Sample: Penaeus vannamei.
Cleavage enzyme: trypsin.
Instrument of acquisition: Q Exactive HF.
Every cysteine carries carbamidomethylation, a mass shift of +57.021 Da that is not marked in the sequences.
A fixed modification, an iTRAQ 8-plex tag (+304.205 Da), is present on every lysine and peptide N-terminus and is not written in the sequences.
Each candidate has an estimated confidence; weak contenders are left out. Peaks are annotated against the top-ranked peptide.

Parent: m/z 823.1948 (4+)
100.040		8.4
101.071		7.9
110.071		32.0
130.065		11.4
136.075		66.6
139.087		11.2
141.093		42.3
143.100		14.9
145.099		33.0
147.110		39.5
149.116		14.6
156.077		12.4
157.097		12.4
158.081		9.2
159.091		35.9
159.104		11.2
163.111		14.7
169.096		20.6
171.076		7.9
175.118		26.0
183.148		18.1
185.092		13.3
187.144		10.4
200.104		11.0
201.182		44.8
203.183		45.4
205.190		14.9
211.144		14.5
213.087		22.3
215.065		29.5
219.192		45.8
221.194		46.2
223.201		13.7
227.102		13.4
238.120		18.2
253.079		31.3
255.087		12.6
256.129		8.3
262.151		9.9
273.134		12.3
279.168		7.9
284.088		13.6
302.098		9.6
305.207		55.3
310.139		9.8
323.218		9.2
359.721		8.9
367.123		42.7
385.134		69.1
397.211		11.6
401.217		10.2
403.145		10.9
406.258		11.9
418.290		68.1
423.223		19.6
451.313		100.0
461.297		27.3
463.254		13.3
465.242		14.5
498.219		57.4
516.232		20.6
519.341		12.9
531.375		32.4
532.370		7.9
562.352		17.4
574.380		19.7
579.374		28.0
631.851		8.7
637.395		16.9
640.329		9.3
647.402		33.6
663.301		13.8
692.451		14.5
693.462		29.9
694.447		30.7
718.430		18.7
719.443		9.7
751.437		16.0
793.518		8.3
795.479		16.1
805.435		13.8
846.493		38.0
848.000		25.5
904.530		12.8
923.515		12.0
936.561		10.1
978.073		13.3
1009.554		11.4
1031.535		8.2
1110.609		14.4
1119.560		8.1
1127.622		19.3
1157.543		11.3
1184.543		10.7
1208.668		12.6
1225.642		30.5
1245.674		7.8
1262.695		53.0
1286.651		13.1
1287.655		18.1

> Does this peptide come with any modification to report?
No.

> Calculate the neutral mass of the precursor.
Result 3288.750 Da; calc: (m/z − 1.00728) × 4.

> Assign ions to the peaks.
m/z 101.071: imm. Q
m/z 136.075: imm. Y
m/z 256.129: int(PAS)
m/z 310.139: int(PDP)
m/z 406.258: b1
m/z 423.223: int(PDPI)
m/z 451.313: y1
m/z 519.341: b2
m/z 562.352: y2-NH3
m/z 579.374: y2
m/z 647.402: b3
m/z 692.451: y3
m/z 718.430: b4
m/z 793.518: y4
m/z 846.493: b5
m/z 1009.554: b6
m/z 1110.609: b7
m/z 1127.622: y7
m/z 1225.642: b8
m/z 1286.651: y20^2

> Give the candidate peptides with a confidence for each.
TLQAQYTDPASFPDPIIGNYTIQK [0.99]

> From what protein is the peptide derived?
Heat shock protein (C7M84_002199, A0A3R7MCL9), residues 135 to 158.